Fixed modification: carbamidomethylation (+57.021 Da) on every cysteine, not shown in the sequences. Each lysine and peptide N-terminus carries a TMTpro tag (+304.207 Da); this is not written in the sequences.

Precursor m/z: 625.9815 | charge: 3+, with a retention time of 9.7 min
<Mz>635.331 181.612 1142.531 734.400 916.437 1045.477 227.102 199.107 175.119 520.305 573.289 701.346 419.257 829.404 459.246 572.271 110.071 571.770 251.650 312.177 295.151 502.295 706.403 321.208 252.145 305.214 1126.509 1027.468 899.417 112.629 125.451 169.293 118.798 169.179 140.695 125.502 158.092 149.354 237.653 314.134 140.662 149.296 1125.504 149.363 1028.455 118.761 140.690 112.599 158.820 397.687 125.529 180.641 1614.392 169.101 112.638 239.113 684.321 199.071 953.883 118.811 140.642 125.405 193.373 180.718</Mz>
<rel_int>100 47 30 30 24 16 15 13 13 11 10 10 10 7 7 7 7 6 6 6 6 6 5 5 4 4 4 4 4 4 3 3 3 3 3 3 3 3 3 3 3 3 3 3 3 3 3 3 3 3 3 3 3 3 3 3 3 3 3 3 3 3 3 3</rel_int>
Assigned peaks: 175.119 [y1] | 312.177 [y2] | 459.246 [y3] | 573.289 [y4] | 701.346 [y5] | 829.404 [y6] | 916.437 [y7] | 1045.477 [y8] | 1142.531 [y9] | 571.770 [y9(2+)] | 419.257 [b1] | 520.305 [b2] | 635.331 [b3] | 734.400 [b4] | 158.092 [y1-17] | 295.151 [y2-17] | 684.321 [y5-17] | 899.417 [y7-17] | 1027.468 [y8-18] | 1028.455 [y8-17] | 1125.504 [y9-17] | 502.295 [b2-18] | 706.403 [a4] | 199.107 [int. PE-28] | 227.102 [int. PE] | 314.134 [int. PES] | 110.071 [imm(H)] | 305.214 [intact tag] | 572.271 [y9(2+) isotope] | 1126.509 [y9-17 isotope]
Sequence: NTDVPESQQNFHR
Reliability: 0.99
Precursor mass error: +1.6 ppm; Intensity explained: 71%; Bond coverage: 12 of 12; Protein match: PHD finger protein 3 (PHF3, Q92576); Protein's organism: Homo sapiens; Order not shown by the fragments: none

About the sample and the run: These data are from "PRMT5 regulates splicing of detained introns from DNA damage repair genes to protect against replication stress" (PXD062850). The sample derives from Homo sapiens. Sample details: material: Merkel cell carcinoma cells. Enzyme: trypsin. For these measurements the instrument was Orbitrap Eclipse and fragmentation was done by HCD.